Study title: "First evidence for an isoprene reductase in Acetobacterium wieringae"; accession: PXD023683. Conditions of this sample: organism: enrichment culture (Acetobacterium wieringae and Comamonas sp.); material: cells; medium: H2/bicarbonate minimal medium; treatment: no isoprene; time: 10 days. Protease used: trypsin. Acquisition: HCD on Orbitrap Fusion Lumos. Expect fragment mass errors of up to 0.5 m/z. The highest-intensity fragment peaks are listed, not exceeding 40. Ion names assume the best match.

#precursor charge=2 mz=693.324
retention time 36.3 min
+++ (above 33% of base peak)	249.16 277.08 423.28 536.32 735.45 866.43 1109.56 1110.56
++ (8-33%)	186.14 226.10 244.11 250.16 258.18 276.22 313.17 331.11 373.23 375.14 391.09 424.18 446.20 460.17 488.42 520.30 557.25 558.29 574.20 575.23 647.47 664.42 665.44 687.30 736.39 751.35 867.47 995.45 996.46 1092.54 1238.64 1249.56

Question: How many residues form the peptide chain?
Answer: Length: 11 residues.

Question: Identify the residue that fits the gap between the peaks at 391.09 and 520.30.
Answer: Here the gap is 129.21, a match for glutamate (E) with its residue mass of 129.04.

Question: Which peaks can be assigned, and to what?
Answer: 249.16 is a2; 258.18 is y2-18; 276.22 is y2; 277.08 is b2; 373.23 is b3-18; 391.09 is b3; 423.28 is y3; 424.18 is y3 13C; 520.30 is b4; 536.32 is y4; 647.47 is y5-17; 664.42 is y5; 665.44 is y5 13C; 735.45 is y6; 736.39 is y6 13C; 866.43 is y7; 867.47 is y7 13C; 995.45 is y8; 996.46 is y8 13C; 1092.54 is b9-18 or y9-17; 1109.56 is y9; 1238.64 is y10

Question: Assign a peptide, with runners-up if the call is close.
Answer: FENEMAQIFEK [high]

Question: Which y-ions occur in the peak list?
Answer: y2, y3, y4, y5, y6, y7, y8, y9 and y10.

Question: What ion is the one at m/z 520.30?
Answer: The annotation at m/z 520.30 is b4, which stands for the first 4 residues (FENE), charge 1+.